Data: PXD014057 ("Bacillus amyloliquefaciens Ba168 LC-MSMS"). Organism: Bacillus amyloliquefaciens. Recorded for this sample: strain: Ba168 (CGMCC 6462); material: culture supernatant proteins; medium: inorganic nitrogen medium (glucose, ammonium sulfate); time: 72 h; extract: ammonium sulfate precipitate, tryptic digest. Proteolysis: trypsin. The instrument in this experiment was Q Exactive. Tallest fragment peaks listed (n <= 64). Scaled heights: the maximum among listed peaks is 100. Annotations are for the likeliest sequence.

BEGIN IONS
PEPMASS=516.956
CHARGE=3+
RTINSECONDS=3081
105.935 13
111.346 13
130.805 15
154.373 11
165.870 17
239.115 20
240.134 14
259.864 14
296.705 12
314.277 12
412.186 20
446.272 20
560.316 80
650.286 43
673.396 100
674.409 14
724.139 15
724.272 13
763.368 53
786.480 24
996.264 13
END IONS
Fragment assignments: 446.27 (y(4)+), 560.32 (y(5)+), 673.40 (y(6)+), 786.48 (y(7)+), 239.12 (b(2)+), 650.29 (b(6)+), 763.37 (b(7)+)
Proposed peptide: THPANELILNGITR [good, 90%]
Modified residues: none; Formula: C67H113N21O21; Monoisotopic mass: 1547.8420 Da; Intensity explained: 63%; Cleavages seen: 6 of 13; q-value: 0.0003; Neutral mass: 1547.846 Da